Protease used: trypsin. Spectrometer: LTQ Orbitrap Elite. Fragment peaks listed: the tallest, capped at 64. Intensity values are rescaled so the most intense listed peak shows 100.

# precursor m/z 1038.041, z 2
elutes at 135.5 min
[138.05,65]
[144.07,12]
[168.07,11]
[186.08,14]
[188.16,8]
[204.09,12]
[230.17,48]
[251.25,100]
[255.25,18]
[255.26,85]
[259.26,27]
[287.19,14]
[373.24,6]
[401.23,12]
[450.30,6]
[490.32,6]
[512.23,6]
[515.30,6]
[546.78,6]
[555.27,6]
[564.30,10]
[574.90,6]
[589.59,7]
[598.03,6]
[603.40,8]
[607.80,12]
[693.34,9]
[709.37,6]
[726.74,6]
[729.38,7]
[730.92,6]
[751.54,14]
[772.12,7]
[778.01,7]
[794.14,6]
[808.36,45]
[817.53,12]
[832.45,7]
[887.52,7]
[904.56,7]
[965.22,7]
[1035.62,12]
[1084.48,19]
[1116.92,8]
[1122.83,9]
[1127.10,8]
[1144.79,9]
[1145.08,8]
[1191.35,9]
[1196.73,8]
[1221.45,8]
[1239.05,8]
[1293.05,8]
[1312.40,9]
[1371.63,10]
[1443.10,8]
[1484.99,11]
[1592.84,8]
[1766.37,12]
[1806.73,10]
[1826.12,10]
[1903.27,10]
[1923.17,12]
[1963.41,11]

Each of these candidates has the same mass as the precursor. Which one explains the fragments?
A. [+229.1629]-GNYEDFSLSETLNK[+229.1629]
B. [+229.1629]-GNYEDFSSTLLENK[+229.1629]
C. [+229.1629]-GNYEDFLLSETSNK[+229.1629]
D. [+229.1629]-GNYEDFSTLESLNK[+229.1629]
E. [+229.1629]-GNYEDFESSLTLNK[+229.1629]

Answer: E ([+229.1629]-GNYEDFESSLTLNK[+229.1629]). How many b and y ions does each candidate match? 8 for A, 6 for B, 6 for C, 7 for D and 11 for E.

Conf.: 99%
What each peak is: 230.17 (tag ion); 287.19 (b1); 373.24 (a2); 401.23 (b2); 490.32 (y2); 564.30 (b3); 603.40 (y3); 693.34 (b4); 808.36 (b5); 817.53 (y5); 904.56 (y6); 1084.48 (b7); 1371.63 (b10)